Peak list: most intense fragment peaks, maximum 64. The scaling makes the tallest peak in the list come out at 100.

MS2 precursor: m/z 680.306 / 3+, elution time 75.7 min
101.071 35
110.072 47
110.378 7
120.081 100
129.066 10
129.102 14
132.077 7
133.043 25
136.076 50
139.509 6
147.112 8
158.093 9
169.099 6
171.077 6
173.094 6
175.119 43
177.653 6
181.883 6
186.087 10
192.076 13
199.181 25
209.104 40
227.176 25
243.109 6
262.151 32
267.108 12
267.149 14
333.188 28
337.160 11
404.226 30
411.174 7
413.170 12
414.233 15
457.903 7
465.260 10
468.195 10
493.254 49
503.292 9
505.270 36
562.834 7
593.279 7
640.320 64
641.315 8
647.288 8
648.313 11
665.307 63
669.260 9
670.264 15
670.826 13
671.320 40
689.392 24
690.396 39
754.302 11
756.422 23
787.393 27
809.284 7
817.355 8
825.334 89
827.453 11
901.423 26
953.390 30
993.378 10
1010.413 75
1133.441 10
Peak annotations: 175.119 [y1] | 262.151 [y2] | 333.188 [y3] | 404.226 [y4] | 505.270 [y5] | 665.307 [y6] | 825.334 [y7] | 413.170 [y7++] | 953.390 [y8] | 1010.413 [y9] | 209.104 [b2] | 337.160 [b3] | 493.254 [b5] | 640.320 [b6] | 787.393 [b7] | 901.423 [b8] | 158.093 [y1-NH3] | 647.288 [y6-H2O] | 468.195 [y8-H2O++] | 993.378 [y9-NH3] | 465.260 [a5] | 186.087 [int. QG] | 243.109 [int. NQ] | 101.071 [Imm-Q] | 110.072 [Imm-H] | 120.081 [Imm-F] | 133.043 [Imm-C(cam)]
Call: AHQGVFFNQGQC[Carbamidomethyl]C[Carbamidomethyl]TAASR
Probability: 99%
Modified residues: carbamidomethylation on C12 and carbamidomethylation on C13; Formula: C84H127N29O27S2; Matched intensity: 65%; Bond coverage: 15 of 17; Protein's organism: Homo sapiens; Residues whose order the peaks leave open: A1-H2, G4-V5

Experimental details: The sample under study is from Homo sapiens. Sample details: material: cell line; strain: OVCA433. The fragments were produced by HCD.